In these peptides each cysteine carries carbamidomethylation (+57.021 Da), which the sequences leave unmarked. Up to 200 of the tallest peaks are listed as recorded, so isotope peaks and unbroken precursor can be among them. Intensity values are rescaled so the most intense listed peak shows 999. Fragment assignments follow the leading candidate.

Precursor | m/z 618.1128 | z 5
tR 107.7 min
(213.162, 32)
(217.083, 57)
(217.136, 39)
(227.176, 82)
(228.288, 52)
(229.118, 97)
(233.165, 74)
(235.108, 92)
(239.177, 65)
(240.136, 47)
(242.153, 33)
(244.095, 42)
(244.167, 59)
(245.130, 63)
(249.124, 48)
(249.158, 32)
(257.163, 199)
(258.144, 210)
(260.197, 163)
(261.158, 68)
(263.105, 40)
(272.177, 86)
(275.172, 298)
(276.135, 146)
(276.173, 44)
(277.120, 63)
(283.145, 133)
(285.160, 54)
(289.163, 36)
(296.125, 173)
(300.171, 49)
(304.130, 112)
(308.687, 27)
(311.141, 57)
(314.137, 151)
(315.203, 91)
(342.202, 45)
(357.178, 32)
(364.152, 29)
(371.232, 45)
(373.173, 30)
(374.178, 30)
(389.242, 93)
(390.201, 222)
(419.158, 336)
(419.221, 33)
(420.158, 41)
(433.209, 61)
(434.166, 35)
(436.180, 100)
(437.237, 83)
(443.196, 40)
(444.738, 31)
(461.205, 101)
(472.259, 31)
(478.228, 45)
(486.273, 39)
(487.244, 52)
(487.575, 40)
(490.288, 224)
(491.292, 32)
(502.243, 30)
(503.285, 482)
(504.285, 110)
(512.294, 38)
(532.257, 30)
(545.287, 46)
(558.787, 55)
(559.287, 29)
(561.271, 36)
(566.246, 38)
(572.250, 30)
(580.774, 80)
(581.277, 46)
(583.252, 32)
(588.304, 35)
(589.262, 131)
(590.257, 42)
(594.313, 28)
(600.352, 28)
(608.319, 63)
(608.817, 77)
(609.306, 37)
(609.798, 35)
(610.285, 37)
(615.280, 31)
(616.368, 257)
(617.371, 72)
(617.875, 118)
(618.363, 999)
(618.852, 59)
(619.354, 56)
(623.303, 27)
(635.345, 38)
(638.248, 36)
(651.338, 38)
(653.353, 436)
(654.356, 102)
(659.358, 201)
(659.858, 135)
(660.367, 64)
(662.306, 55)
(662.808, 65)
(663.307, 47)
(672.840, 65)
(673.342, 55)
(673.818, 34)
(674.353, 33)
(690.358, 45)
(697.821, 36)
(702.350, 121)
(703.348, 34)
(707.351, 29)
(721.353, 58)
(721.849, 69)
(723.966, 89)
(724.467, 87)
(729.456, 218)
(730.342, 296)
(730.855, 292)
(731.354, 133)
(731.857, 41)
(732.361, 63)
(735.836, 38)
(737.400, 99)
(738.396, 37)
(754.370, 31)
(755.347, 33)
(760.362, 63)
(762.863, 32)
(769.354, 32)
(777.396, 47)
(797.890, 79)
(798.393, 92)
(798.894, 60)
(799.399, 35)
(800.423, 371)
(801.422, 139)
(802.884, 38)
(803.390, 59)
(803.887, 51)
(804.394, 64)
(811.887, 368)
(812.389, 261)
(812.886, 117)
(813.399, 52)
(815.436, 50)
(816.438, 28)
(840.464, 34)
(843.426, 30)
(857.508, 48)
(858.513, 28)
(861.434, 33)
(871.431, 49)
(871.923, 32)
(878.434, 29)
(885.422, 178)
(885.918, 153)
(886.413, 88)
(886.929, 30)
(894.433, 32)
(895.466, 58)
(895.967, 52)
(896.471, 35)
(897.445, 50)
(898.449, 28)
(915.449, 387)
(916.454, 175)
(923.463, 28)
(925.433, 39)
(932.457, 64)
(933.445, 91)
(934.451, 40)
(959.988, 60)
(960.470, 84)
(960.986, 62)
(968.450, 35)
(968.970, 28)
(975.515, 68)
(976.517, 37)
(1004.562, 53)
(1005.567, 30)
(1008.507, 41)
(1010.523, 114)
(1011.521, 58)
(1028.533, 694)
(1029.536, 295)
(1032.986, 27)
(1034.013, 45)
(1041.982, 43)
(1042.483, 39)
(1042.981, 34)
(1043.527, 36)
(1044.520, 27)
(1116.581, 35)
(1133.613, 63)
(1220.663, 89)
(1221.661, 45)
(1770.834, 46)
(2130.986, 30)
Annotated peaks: 503.285 is y4, 811.887 is b13^2, 275.172 is y2, 730.342 is b12^2, 812.389 is b13^2+i, 616.368 is y5, 390.201 is y3, 729.456 is y6, 258.144 is y2-NH3, 659.358 is y11^2, 257.163 is y2-H2O, 885.422 is b14^2, 296.125 is internal PSE-H2O, 885.918 is b14^2+i, 314.137 is internal PSE, 659.858 is y11^2+i, 589.262 is internal PSEFQ, 702.350 is internal PSEFQL, 812.886 is b13^2+2i, 504.285 is y4+i, 461.205 is internal FPSE, 1220.663 is y10, 886.413 is b14^2+2i, 272.177 is a2, 437.237 is b3, 608.817 is b10^2+i, 617.371 is y5+i, 721.849 is b12-NH3^2, 672.840 is b11^2, 804.394 is b13-H2O^2+3i, 1133.613 is y9, 732.361 is a6, 608.319 is b10^2, 760.362 is b6, 803.390 is b13-H2O^2+i, 721.353 is b12-H2O^2, 558.787 is b9^2, 673.342 is b11^2+i, 1004.562 is y8, 487.244 is b12^3, 803.887 is b13-H2O^2+2i, 871.431 is b7-NH3, 300.171 is b2, 857.508 is y7, 1221.661 is y10+i, 1034.013 is y17-NH3^2, 342.202 is internal IVE, 276.173 is y2+i, 1041.982 is b17^2, 487.575 is b12^3+i, 925.433 is b15-NH3^2, 1042.483 is b17^2+i, 802.884 is b13-H2O^2, 968.450 is b16-H2O^2, 1116.581 is b9, 703.348 is internal PSEFQL+i, 1042.981 is b17^2+2i, 419.221 is b3-H2O, 357.178 is internal LDQ, 373.173 is y3-NH3, 1005.567 is y8+i, 502.243 is b8^2, 559.287 is b9^2+i, 364.152 is internal SEF, 858.513 is y7+i, 1032.986 is b17-H2O^2, 623.303 is b5, 308.687 is y5^2
Best candidate: LWHEGHKDIVEDYFPSEFQLILDQK [firm, 99%]
Mods: none; Chemical formula: C144H208N34O42; Mass error: +2.9 ppm; Cleavages seen: 20 of 24; Measured neutral mass: 3085.528 Da

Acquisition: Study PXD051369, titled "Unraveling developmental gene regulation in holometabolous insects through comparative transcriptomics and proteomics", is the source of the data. The sample was obtained from Bombyx mori. Recorded for this sample: material: whole animal; time: pupa, day 3 post-pupation; stage: pupa. The protease used was trypsin. These are HCD spectra acquired on Orbitrap Exploris 480.